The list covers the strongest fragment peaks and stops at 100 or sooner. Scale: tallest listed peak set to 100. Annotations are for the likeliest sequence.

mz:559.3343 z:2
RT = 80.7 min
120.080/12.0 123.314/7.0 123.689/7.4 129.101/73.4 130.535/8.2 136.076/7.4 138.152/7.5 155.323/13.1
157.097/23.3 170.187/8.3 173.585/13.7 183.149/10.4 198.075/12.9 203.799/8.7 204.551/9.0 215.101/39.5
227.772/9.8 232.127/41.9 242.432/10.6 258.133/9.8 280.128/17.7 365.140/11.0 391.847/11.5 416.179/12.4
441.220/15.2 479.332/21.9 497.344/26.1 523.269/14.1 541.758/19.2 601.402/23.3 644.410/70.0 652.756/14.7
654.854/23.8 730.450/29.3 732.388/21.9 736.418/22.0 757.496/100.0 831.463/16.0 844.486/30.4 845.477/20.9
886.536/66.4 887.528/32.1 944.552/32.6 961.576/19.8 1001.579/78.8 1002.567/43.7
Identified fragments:
- b7, 757.496
- a2, 129.101
- b6, 644.410
- b8, 886.536
- y2, 232.127
- y2-NH3, 215.101
- b5, 497.344
- b2, 157.097
- b5-H2O, 479.332
- y8, 961.576
- y7-NH3, 831.463
- immonium F, 120.080
Putative peptide: GVLKVFLENV
Assignment confidence: 99%
Alternatives: none in contention
Mods: none
Monoisotopic mass: 1116.6543 Da
Mass error: -0.2 ppm
Protein match: Histone H4 (H4C1, P62805)
Taxon: Homo sapiens
Order taken from the database: G1-V2, L3-V5, N9-V10

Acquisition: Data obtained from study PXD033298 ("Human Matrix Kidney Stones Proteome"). The sample under study is from Homo sapiens. Conditions of this sample: material: kidney matrix stone; clinical group: nephrolithiasis; extract: guanidine HCl/EDTA protein extract, tryptic digest. The digest was prepared with trypsin. MS/MS acquired on Orbitrap Fusion.